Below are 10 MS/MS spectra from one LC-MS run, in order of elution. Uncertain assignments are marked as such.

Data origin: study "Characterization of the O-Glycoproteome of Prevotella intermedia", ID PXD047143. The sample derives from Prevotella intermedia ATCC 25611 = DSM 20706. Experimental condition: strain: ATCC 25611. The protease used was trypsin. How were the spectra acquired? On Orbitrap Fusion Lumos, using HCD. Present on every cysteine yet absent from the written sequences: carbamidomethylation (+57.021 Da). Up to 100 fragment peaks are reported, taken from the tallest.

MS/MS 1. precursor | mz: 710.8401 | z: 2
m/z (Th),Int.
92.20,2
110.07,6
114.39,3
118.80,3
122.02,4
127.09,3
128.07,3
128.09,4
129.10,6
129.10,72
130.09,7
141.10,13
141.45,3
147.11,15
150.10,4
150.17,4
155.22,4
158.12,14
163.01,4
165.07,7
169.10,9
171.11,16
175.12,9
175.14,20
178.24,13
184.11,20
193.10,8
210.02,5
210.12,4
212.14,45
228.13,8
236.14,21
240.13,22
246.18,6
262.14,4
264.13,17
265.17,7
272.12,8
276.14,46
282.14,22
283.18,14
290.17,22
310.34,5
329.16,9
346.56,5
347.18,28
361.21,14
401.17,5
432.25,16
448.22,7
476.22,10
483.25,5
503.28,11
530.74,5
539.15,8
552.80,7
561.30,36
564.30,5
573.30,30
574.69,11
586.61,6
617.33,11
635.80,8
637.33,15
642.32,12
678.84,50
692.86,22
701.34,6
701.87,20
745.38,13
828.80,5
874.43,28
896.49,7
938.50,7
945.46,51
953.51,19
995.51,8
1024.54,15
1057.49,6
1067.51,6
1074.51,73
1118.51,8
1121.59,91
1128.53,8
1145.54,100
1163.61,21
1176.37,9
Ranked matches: no peptide assigned

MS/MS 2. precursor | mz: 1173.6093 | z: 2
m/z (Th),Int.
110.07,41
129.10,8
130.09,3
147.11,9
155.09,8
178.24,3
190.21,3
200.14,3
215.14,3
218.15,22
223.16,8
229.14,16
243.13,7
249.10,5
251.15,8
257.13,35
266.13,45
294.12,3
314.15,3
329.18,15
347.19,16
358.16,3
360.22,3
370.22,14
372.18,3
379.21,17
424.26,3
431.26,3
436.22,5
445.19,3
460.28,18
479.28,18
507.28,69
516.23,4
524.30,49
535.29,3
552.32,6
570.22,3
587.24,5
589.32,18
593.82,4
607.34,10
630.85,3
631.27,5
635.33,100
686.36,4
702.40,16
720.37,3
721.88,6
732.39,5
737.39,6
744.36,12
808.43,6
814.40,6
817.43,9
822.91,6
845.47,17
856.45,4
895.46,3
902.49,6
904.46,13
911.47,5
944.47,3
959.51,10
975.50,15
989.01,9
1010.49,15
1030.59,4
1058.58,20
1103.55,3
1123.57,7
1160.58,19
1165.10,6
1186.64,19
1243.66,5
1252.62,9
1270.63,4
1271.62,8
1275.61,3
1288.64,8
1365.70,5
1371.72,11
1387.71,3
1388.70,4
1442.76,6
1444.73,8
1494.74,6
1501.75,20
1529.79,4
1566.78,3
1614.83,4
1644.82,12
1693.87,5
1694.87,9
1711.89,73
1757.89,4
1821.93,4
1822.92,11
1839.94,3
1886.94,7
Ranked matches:
#1 [+26.0157]-VMIHQPLGGVQGQASDIEIEAK 0.75
#2 something unlisted 0.25
Explained peaks: Imm-H = 110.07 | y1-H2O = 129.10 | y1-NH3 = 130.09 | y1 = 147.11 | y2-H2O = 200.14 | internal-IE-CO = 215.14 | y2 = 218.15 | internal-IH-CO = 223.16 | a2 = 229.14 | internal-IE = 243.13 | internal-IH = 251.15 | b2 = 257.13 | internal-HQ = 266.13 | internal-QGQ = 314.15 | y3-H2O = 329.18 | y3 = 347.19 | internal-DIE = 358.16 | b3 = 370.22 | internal-EIE = 372.18 | internal-IHQ = 379.21 | internal-PLGGV = 424.26 | internal-SDIE = 445.19 | y4 = 460.28 | a4 = 479.28 | b4 = 507.28 | internal-PLGGVQ = 552.32 | y5 = 589.32 | b11^2 = 593.82 | a5 = 607.34 | b5 = 635.33 | b13^2 = 686.36 | y6 = 702.40 | b14^2 = 721.88 | b6 = 732.39 | b16-NH3^2 = 814.40 | y7 = 817.43 | b16^2 = 822.91 | b7 = 845.47 | y17^2 = 856.45 | b8 = 902.49 | y8 = 904.46 | y18-H2O^2 = 911.47 | b9 = 959.51 | y9 = 975.50 | y19^2 = 989.01 | a10 = 1030.59 | b10 = 1058.58 | y10 = 1103.55 | y11 = 1160.58 | parent-NH3^2 = 1165.10 | b11 = 1186.64 | b12 = 1243.66 | y12-H2O = 1270.63 | y12-NH3 = 1271.62 | y12 = 1288.64 | b13 = 1371.72 | y13 = 1387.71 | y13 M+1 = 1388.70 | b14 = 1442.76 | y14 = 1444.73 | y15 = 1501.75 | b15 = 1529.79 | y16 = 1614.83 | b16 = 1644.82 | y17-H2O = 1693.87 | y17-NH3 = 1694.87 | y17 = 1711.89 | b17 = 1757.89 | y18-H2O = 1821.93 | y18-NH3 = 1822.92 | y18 = 1839.94 | b18 = 1886.94

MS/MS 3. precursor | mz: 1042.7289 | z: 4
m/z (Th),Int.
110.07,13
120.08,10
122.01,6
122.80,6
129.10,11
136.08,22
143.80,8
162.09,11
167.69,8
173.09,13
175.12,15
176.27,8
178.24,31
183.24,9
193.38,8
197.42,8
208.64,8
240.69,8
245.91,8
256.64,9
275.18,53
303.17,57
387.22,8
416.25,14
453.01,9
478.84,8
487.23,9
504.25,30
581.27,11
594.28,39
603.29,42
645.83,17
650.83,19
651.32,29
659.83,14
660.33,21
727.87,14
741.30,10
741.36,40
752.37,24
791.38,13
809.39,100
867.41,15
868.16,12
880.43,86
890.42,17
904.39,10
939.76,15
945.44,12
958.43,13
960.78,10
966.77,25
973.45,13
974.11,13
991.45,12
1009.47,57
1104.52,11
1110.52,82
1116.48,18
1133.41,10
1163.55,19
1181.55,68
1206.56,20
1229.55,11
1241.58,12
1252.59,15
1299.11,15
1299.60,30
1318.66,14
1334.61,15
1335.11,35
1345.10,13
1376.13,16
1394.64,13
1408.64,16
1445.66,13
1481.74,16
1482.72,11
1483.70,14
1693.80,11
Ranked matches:
#1 [+26.0157]-IYIANHGGDHTIYPDCRPDFIDAM[+15.9949]TAATEAGTFNNTR 0.75
#2 something unlisted 0.25
Explained peaks: Imm-H = 110.07 | Imm-F = 120.08 | Imm-Y = 136.08 | internal-TA = 173.09 | y1 = 175.12 | a2 = 275.18 | b2 = 303.17 | b3 = 416.25 | y4-NH3 = 487.23 | y4 = 504.25 | b11-H2O^2 = 594.28 | b11^2 = 603.29 | b12-H2O^2 = 650.83 | y5 = 651.32 | b12^2 = 659.83 | b12^2 M+1 = 660.33 | internal-PDCRPD = 741.30 | b13^2 = 741.36 | y6 = 752.37 | y7-H2O = 791.38 | y7 = 809.39 | y8 = 880.43 | y9-H2O = 991.45 | y9 = 1009.47 | b10 = 1104.52 | y10 = 1110.52 | y11-H2O = 1163.55 | y11 = 1181.55 | y22-NH3^2 = 1229.55 | b21^2 = 1241.58 | y12 = 1252.59 | b22^2 = 1299.11 | b22^2 M+1 = 1299.60 | b12 = 1318.66 | b23^2 = 1334.61 | b23^2 M+1 = 1335.11 | b15 = 1693.80

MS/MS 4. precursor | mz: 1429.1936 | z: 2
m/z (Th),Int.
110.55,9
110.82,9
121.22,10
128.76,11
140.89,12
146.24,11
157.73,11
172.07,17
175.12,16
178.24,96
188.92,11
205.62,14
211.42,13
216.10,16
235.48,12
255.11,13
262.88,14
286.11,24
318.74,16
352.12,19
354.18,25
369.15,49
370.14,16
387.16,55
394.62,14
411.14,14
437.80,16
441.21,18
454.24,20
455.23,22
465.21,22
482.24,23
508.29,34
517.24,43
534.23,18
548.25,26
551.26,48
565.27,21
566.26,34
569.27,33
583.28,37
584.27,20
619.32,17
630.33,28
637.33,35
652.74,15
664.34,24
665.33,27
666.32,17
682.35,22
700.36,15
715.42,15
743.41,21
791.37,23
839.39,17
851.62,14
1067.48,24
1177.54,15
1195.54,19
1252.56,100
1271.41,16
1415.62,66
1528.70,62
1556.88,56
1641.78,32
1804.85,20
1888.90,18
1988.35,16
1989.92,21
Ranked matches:
#1 NGNTITVPAGQYILYGQFED[-18.0106]GEYGIR 0.45
#2 NGNTITVPAGQYILYGQFEDGE[-18.0106]YGIR 0.40
The doubt is over which residue is modified.
Explained peaks, taking the likeliest candidate: b2 = 172.07 | y1 = 175.12 | internal-NT = 216.10 | b3 = 286.11 | internal-PAGQ = 354.18 | b4-H2O = 369.15 | b4-NH3 = 370.14 | b4 = 387.16 | b5-H2O = 482.24 | y4 = 508.29 | internal-PAGQY = 517.24 | b6-H2O = 583.28 | b6-NH3 = 584.27 | y5-H2O = 619.32 | internal-PAGQYI = 630.33 | y5 = 637.33 | b7-H2O = 682.35 | b7 = 700.36 | y7 = 791.37 | y9 = 1067.48 | y10 = 1195.54 | y11 = 1252.56 | y12 = 1415.62 | y13 = 1528.70 | y15 = 1804.85 | y17 = 1989.92

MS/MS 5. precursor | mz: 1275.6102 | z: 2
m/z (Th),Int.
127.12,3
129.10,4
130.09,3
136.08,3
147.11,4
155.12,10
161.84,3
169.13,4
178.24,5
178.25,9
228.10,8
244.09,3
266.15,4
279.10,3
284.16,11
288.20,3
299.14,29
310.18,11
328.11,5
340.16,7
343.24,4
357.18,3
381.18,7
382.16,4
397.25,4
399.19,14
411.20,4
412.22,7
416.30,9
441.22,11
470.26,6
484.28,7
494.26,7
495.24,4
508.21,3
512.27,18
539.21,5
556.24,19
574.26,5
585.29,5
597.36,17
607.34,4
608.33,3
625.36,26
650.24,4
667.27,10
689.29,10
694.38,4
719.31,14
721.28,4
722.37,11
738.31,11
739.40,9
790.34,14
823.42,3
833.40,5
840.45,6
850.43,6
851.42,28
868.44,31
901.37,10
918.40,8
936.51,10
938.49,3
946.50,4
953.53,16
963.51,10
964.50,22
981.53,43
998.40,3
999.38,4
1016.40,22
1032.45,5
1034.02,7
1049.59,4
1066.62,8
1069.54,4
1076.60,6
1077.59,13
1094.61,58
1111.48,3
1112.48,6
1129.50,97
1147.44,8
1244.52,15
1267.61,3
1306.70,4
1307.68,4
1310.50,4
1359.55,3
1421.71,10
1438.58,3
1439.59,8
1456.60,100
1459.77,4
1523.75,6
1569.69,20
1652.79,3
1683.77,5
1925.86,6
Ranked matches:
#1 [+26.0157]-KEDLLNEIIPDDPNQAYDMYK 0.90
Explained peaks: a1 = 127.12 | y1-H2O = 129.10 | y1-NH3 = 130.09 | Imm-Y = 136.08 | y1 = 147.11 | b1 = 155.12 | internal-NE = 244.09 | b2-H2O = 266.15 | internal-YD = 279.10 | b2 = 284.16 | y2 = 310.18 | internal-PDD = 328.11 | internal-PNQ = 340.16 | internal-LNE = 357.18 | b3-H2O = 381.18 | b3-NH3 = 382.16 | b3 = 399.19 | internal-PNQA = 411.20 | y3 = 441.22 | internal-LLNE = 470.26 | a4 = 484.28 | b4-H2O = 494.26 | b4-NH3 = 495.24 | b4 = 512.27 | y4-NH3 = 539.21 | y4 = 556.24 | internal-PNQAY = 574.26 | a5 = 597.36 | b5-H2O = 607.34 | b5-NH3 = 608.33 | b5 = 625.36 | internal-PDDPNQ = 667.27 | internal-PNQAYD = 689.29 | y5 = 719.31 | b6-NH3 = 722.37 | b6 = 739.40 | y6 = 790.34 | a7 = 840.45 | b7-H2O = 850.43 | b7-NH3 = 851.42 | b7 = 868.44 | y7-NH3 = 901.37 | y7 = 918.40 | a8 = 953.53 | b8-H2O = 963.51 | b8-NH3 = 964.50 | b8 = 981.53 | y8 = 1032.45 | a9 = 1066.62 | b9-H2O = 1076.60 | b9-NH3 = 1077.59 | b9 = 1094.61 | y9-H2O = 1111.48 | y9-NH3 = 1112.48 | y9 = 1129.50 | y10 = 1244.52 | b11 = 1306.70 | y11 = 1359.55 | b12 = 1421.71 | y12-H2O = 1438.58 | y12-NH3 = 1439.59 | y12 = 1456.60 | y13 = 1569.69 | y16 = 1925.86

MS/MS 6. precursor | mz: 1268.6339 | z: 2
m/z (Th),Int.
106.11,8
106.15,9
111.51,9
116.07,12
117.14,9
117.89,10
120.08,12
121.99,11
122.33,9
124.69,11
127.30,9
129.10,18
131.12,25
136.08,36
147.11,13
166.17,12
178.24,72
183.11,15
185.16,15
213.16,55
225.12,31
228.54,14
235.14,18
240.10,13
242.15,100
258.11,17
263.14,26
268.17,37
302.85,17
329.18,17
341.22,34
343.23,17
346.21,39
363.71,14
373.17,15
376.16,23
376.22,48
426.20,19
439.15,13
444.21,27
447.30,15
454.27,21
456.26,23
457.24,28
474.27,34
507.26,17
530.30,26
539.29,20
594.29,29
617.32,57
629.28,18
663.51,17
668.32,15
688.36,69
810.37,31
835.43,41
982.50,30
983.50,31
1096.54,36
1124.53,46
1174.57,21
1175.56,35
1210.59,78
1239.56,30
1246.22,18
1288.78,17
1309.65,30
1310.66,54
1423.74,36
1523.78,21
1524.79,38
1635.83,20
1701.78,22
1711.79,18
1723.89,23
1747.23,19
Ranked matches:
#1 LQVSNE[+14.0157]EAQTLVNNFFAE[+14.0157]QQAK 0.75
#2 LQVSNEE[+14.0157]AQTLVNNFFAE[+14.0157]QQAK 0.10
#3 something unlisted 0.15
The doubt is over which residue is modified.
Explained peaks, taking the likeliest candidate: Imm-F = 120.08 | y1-H2O = 129.10 | y1 = 147.11 | b2-NH3 = 225.12 | b2 = 242.15 | y3-NH3 = 329.18 | b3 = 341.22 | y3 = 346.21 | internal-NNF = 376.16 | internal-VSNE[+14.0157] = 444.21 | y4-H2O = 456.26 | y4-NH3 = 457.24 | y4 = 474.27 | y5 = 617.32 | b6-NH3 = 668.32 | y6 = 688.36 | y7 = 835.43 | y8 = 982.50 | y8 M+1 = 983.50 | y9 = 1096.54 | y10 = 1210.59 | y11 = 1309.65 | y13 = 1523.78

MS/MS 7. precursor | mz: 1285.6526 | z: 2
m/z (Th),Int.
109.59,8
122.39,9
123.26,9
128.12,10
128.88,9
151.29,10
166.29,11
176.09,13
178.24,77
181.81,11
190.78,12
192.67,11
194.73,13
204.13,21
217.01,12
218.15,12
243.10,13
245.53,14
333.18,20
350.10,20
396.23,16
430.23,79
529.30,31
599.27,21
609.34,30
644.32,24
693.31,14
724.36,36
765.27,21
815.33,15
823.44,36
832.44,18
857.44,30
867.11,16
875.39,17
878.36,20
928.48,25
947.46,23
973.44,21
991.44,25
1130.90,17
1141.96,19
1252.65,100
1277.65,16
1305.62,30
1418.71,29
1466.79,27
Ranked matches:
#1 AQADM[+31.9898]TDLLLTIPNIANVDVPEGK 0.85
#2 something unlisted 0.15
Explained peaks: y2 = 204.13 | y3 = 333.18 | internal-ADM[+31.9898] = 350.10 | internal-PNIA = 396.23 | y4 = 430.23 | y5 = 529.30 | y6 = 644.32 | b7 = 765.27 | y8 = 857.44 | b8 = 878.36 | y9 = 928.48 | b9-H2O = 973.44 | b9 = 991.44 | y12 = 1252.65 | y14 = 1466.79

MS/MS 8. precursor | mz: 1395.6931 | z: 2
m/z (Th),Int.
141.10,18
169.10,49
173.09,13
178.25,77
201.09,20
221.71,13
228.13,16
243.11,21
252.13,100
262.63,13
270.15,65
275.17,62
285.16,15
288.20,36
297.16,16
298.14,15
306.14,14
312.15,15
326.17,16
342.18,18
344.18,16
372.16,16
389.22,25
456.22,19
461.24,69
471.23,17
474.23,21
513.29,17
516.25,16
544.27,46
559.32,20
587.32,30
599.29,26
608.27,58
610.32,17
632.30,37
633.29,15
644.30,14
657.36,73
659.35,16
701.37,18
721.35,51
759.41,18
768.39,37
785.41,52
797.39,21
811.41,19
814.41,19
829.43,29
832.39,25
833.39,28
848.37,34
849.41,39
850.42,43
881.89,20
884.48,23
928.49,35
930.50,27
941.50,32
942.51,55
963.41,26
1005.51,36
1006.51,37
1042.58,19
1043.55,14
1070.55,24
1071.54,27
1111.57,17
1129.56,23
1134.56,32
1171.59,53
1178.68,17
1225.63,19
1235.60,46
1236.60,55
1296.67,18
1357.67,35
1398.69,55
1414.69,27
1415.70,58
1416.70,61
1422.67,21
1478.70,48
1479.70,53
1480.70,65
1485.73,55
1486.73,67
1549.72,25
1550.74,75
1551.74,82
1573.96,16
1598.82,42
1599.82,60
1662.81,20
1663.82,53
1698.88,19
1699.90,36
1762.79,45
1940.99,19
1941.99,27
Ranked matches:
#1 GE[+14.0157]PATFGLNQVIAGWTEGVQLM[+15.9949]GEGAK 0.85
#2 something unlisted 0.15
Explained peaks: a2 = 173.09 | b2 = 201.09 | a3 = 270.15 | y3 = 275.17 | internal-GLN = 285.16 | b3 = 298.14 | internal-TFG = 306.14 | internal-E[+14.0157]PA = 312.15 | internal-NQV = 342.18 | y5 = 461.24 | internal-PATFG = 474.23 | y6-CH4SO = 544.27 | internal-PATFGL = 587.32 | b6-H2O = 599.29 | y6 = 608.27 | y7-CH4SO = 657.36 | y7 = 721.35 | y8-CH4SO = 785.41 | y8-NH3 = 832.39 | y8 = 849.41 | y9-CH4SO = 884.48 | y10-CH4SO = 941.50 | y10 = 1005.51 | y10 M+1 = 1006.51 | y11-CH4SO = 1070.55 | y11 = 1134.56 | y12-CH4SO = 1171.59 | y12 = 1235.60 | y12 M+1 = 1236.60 | y13-CH4SO = 1357.67 | y14-CH4SO = 1414.69 | y14 = 1478.70 | y14 M+1 = 1479.70 | y14 M+2 = 1480.70 | y15-CH4SO = 1485.73 | y15-CH4SO M+1 = 1486.73 | y15 = 1549.72 | y16-CH4SO = 1598.82 | y16-CH4SO M+1 = 1599.82 | y16 = 1662.81 | b19 = 1941.99

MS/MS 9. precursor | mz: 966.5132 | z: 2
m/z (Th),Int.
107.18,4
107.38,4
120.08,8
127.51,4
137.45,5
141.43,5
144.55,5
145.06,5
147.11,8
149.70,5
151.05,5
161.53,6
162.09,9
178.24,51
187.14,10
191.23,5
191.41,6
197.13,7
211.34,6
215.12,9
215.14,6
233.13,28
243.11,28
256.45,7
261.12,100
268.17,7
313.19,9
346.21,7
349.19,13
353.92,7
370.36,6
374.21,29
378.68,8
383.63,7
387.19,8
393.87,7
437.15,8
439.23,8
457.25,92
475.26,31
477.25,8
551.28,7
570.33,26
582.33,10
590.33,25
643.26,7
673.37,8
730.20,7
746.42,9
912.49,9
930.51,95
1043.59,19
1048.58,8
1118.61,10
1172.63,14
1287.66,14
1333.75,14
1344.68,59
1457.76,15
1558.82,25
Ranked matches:
#1 [+42.0106]-FAITIGDELPSGVLQMAK 0.80
#2 something unlisted 0.20
Explained peaks: Imm-F = 120.08 | internal-SG = 145.06 | y1 = 147.11 | a1 = 162.09 | internal-IT-CO = 187.14 | internal-IT-H2O = 197.13 | internal-IT = 215.14 | a2 = 233.13 | b2-H2O = 243.11 | b2 = 261.12 | a3 = 346.21 | y3 = 349.19 | b3 = 374.21 | internal-TIGD = 387.19 | b4-H2O = 457.25 | b4 = 475.26 | y4 = 477.25 | b5-H2O = 570.33 | internal-PSGVLQ = 582.33 | y5 = 590.33 | y7 = 746.42 | y9-H2O = 912.49 | y9 = 930.51 | y10 = 1043.59 | y11 = 1172.63 | y12 = 1287.66 | y13 = 1344.68 | y14 = 1457.76 | y15 = 1558.82

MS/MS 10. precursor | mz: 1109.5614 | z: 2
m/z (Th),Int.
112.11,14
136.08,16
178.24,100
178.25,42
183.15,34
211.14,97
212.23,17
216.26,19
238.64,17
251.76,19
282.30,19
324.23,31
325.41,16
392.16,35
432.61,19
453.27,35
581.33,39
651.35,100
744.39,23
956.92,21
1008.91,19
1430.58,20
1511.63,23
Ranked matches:
#1 [+26.0157]-IALEQYEDVAYFVPMYLK 0.40
#2 something unlisted 0.60
Explained peaks: a1 = 112.11 | Imm-Y = 136.08 | a2 = 183.15 | b2 = 211.14 | b3 = 324.23 | internal-PMY = 392.16 | b4 = 453.27 | b5 = 581.33 | y5 = 651.35 | b6 = 744.39